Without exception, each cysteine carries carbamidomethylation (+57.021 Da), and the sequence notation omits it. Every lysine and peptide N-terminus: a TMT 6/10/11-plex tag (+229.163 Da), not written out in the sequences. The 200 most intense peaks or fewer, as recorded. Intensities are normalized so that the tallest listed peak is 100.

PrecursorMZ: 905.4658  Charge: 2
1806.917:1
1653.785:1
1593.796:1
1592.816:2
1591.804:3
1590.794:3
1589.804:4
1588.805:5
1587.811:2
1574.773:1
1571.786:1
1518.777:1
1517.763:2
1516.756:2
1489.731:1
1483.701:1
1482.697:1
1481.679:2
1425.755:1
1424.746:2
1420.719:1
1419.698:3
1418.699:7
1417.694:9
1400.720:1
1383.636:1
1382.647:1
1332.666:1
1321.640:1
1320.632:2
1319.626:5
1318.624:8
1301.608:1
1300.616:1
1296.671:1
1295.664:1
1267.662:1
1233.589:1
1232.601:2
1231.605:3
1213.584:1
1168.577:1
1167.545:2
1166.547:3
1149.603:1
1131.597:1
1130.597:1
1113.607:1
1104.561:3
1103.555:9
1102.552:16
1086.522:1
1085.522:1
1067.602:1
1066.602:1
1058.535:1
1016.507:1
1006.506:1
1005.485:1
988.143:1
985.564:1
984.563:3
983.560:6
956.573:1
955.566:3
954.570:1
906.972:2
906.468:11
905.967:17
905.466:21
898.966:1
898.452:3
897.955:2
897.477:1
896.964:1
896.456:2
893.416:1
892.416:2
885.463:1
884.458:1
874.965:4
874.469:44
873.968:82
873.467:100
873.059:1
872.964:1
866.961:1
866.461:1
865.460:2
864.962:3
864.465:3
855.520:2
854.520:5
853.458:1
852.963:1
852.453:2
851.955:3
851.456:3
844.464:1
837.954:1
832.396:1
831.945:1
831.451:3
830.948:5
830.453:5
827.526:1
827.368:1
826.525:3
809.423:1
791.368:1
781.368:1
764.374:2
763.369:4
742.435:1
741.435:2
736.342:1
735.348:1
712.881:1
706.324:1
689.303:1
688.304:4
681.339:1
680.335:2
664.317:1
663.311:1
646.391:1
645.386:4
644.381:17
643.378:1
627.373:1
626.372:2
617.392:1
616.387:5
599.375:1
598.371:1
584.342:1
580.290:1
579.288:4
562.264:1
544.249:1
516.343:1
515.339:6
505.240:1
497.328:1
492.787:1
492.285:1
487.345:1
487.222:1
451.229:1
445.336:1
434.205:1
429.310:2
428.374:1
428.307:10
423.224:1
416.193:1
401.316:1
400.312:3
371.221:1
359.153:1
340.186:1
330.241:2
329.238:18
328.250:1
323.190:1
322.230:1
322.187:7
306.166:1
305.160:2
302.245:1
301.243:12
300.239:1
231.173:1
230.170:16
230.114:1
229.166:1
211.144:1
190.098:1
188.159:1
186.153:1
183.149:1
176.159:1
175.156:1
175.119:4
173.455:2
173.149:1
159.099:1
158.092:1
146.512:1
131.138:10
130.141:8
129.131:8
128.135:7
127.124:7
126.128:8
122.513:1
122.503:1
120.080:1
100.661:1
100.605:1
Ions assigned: 175.119 = y1 +R; 322.187 = y2 +F; 451.229 = y3 +E; 579.288 = y4 +Q; 680.335 = y5 +T; 827.368 = y6 +M(ox); 1166.547 = y9 +PIE; 329.238 = b1 +V; 428.307 = b2 +V; 515.339 = b3 +S; 644.381 = b4 +E; 741.435 = b5 +P; 854.520 = b6 +I; 983.560 = b7 +E; 1130.597 = b8 +M(ox); 158.092 = y1-NH3; 305.160 = y2-NH3; 434.205 = y3-NH3; 562.264 = y4-NH3; 663.311 = y5-NH3; 763.369 = y6-CH4SO; 892.416 = y7-CH4SO; 1102.552 = y9-CH4SO; 1318.624 = y11-CH4SO; 1417.694 = y12-CH4SO; 497.328 = b3-H2O; 626.372 = b4-H2O; 1066.602 = b8-CH4SO; 1424.746 = b11-CH4SO; 301.243 = a1; 400.312 = a2; 487.345 = a3; 616.387 = a4; 826.525 = a6; 955.566 = a7; 873.467 = p-CH4SO^2; 896.456 = p-H2O^2; 905.466 = p^2; 340.186 = internal EPI; 359.153 = internal TQE; 487.222 = internal PIEM(ox); 120.080 = imm. F; 230.170 = intact tag; 126.128 = tag reporter; 127.124 = tag reporter; 128.135 = tag reporter; 129.131 = tag reporter; 130.141 = tag reporter; 131.138 = tag reporter; 231.173 = intact tag+i; 302.245 = a1+i; 306.166 = y2-NH3+i; 323.190 = y2+i; 330.241 = b1+i; 401.316 = a2+i; 429.310 = b2+i; 516.343 = b3+i; 580.290 = y4+i; 617.392 = a4+i; 627.373 = b4-H2O+i; 645.386 = b4+i; 646.391 = b4+2i; 664.317 = y5-NH3+i; 681.339 = y5+i; 742.435 = b5+i; 764.374 = y6-CH4SO+i; 827.526 = a6+i; 855.520 = b6+i; 873.968 = p-CH4SO^2+i; 874.469 = p-CH4SO^2+2i; 874.965 = p-CH4SO^2+3i; 893.416 = y7-CH4SO+i; 896.964 = p-H2O^2+i; 905.967 = p^2+i; 906.468 = p^2+2i; 906.972 = p^2+3i; 956.573 = a7+i; 984.563 = b7+i; 985.564 = b7+2i; 1067.602 = b8-CH4SO+i; 1103.555 = y9-CH4SO+i; 1104.561 = y9-CH4SO+2i; 1131.597 = b8+i; 1167.545 = y9+i; 1319.626 = y11-CH4SO+i; 1320.632 = y11-CH4SO+2i; 1321.640 = y11-CH4SO+3i; 1418.699 = y12-CH4SO+i; 1419.698 = y12-CH4SO+2i; 1425.755 = b11-CH4SO+i
ID: VVSEPIEM(ox)TQEFR
Probability: 0.99
Elemental formula: C76[13C]4H129N18[15N]O26S
Precursor error: -0.6 ppm
Share of listed intensity explained: 83%
Measured neutral mass: 1808.917 Da
Order taken from the database: none

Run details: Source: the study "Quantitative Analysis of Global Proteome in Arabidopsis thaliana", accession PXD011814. Sampled organism(s): Arabidopsis thaliana. Recorded for this sample: material: seedling. Proteolytic enzyme: trypsin. Instrument used: Q Exactive. Fragmentation used: HCD.